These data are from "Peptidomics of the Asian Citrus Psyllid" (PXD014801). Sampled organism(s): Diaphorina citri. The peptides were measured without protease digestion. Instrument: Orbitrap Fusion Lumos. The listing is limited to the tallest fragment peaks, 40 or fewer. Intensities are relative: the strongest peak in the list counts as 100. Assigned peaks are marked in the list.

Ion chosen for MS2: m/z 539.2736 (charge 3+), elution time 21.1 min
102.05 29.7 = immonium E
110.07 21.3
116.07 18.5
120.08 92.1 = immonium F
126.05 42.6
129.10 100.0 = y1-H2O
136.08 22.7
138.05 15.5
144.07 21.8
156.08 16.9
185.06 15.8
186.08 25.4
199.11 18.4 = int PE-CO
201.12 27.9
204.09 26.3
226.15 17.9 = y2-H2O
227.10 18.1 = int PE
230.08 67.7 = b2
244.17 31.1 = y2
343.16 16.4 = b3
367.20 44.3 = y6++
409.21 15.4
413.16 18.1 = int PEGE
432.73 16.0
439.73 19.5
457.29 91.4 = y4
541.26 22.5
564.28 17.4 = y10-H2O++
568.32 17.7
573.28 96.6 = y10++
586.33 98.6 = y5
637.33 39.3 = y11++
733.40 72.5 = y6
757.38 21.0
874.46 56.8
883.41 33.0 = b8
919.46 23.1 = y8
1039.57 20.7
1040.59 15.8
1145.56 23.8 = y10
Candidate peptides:
1. DNLKPEGEFEGRPK (99%)
Modifications: none
Elemental formula: C70H110N20O24
Theoretical neutral mass: 1614.8002 Da
Bond coverage: 8 of 13
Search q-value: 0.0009
Precursor neutral mass: 1614.799 Da